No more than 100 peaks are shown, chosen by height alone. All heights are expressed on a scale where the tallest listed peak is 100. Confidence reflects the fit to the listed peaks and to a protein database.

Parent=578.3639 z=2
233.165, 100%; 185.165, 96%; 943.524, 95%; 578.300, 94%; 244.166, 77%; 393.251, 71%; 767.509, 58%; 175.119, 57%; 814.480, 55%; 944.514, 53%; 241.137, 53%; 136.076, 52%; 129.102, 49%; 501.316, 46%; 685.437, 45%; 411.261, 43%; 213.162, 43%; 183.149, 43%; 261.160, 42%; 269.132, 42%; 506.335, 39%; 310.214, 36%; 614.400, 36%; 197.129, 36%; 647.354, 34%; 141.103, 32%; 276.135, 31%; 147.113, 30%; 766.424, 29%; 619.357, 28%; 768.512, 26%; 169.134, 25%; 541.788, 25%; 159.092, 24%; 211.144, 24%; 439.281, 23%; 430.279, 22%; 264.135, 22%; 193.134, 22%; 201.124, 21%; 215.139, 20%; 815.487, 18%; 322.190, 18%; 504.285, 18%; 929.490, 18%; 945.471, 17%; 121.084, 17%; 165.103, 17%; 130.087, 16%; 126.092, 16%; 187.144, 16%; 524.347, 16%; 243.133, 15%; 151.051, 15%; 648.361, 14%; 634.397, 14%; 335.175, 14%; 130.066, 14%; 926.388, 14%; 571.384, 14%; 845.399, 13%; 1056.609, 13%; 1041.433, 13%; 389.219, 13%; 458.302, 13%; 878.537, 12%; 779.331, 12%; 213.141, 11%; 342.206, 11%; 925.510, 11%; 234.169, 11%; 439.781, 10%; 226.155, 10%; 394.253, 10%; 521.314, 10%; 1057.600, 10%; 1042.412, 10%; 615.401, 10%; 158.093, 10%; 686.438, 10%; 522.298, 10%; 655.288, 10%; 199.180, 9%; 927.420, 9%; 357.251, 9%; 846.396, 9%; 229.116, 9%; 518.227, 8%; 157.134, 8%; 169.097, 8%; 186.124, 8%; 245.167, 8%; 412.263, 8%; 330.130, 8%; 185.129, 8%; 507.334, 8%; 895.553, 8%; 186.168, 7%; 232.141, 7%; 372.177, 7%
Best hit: IFQPVITIPK [0.90]
Molecular formula: C57H94N12O13
Share of listed intensity explained: 21%
Bonds covered: 7 of 9
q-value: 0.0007
Protein's organism: Bombyx mori
Peaks accounted for: 129.102 y1-H2O, 130.087 y1-NH3, 147.113 y1, 226.155 y2-H2O, 233.165 a2, 234.169 a2 13C, 244.166 y2, 245.167 y2 13C, 261.160 b2, 357.251 y3, 389.219 b3, 439.281 y8-H2O 2+, 439.781 y8-H2O 2+ 13C, 458.302 y4, 571.384 y5, 767.509 y7, 768.512 y7 13C, 878.537 y8-NH3, 895.553 y8

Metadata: The sample was taken from Bombyx mori. Conditions of this sample: material: whole animal; time: egg, freshly laid (white); stage: egg. The protease used was trypsin. Fragmentation: HCD; instrument: Orbitrap Exploris 480.